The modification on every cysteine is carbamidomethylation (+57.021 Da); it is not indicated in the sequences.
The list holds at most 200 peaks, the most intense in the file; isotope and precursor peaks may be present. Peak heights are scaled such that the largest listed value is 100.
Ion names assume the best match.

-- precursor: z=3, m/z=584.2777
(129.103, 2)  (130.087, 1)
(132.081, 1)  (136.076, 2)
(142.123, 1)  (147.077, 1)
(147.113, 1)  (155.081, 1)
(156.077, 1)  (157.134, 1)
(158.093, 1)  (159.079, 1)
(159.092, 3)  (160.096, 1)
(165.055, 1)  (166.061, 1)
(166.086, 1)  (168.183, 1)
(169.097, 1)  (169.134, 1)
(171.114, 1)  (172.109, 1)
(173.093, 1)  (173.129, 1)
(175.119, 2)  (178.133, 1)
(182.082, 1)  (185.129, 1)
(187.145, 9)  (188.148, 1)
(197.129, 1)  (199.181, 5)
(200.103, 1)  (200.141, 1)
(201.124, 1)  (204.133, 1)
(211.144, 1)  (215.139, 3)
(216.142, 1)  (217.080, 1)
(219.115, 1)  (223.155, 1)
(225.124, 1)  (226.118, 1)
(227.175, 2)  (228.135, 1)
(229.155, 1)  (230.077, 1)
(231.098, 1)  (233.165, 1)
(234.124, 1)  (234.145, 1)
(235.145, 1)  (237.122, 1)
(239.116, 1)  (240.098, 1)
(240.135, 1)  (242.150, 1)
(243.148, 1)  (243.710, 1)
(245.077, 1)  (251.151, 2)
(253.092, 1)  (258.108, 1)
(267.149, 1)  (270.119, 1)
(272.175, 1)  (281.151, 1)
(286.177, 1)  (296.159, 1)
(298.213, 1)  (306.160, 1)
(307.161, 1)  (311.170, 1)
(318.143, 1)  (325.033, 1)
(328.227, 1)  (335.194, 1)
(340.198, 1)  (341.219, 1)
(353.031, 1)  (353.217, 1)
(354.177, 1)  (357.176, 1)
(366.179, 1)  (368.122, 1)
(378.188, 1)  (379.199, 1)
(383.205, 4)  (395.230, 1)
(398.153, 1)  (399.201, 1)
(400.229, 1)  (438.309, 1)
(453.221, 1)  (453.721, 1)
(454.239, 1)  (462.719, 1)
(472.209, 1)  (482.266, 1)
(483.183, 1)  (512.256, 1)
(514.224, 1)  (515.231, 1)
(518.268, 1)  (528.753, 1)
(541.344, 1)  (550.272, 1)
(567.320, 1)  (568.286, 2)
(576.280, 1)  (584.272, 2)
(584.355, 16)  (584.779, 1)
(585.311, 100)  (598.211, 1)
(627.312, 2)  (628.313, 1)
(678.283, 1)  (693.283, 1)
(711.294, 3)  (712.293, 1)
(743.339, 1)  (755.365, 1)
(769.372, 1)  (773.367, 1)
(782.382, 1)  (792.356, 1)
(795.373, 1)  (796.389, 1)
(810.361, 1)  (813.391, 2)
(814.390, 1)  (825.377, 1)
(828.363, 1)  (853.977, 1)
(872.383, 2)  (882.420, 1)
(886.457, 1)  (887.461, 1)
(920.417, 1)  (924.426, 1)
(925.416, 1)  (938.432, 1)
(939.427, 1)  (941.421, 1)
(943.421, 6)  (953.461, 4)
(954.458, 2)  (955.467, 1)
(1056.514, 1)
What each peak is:
147.113,y1
399.201,y3
200.103,y3^2
514.224,y4
627.312,y5
813.391,y6
251.151,b2
711.294,b6
810.361,b7
938.432,b8
129.103,y1-H2O
130.087,y1-NH3
795.373,y6-H2O
924.426,y7-NH3
462.719,y7-NH3^2
512.256,y8-NH3^2
693.283,b6-H2O
792.356,b7-H2O
920.417,b8-H2O
223.155,a2
584.272,precursor^3
366.179,internal-LDH
368.122,internal-DHD
483.183,internal-HTED
159.092,immonium W
160.096,immonium W isotope
515.231,y4 isotope
628.313,y5 isotope
712.293,b6 isotope
814.390,y6 isotope
939.427,b8 isotope
Rank 1: LHTEDDVQWLDHDK
Probability correct: 99%
Calculated monoisotopic mass: 1749.7958 Da | Precursor mass error: +8.8 ppm | Matched intensity: 13% | Protein: Talin (NEMVEDRAFT_v1g159935, A7RL15) | Protein positions: 176-189 | Precursor neutral mass: 1749.811 Da | Order not shown by the fragments: L1-H2, T3-D6, H12-D13

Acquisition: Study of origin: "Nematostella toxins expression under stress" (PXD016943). The sample derives from Nematostella vectensis. The digesting enzyme was trypsin. MS instrument: Q Exactive | fragmentation: HCD.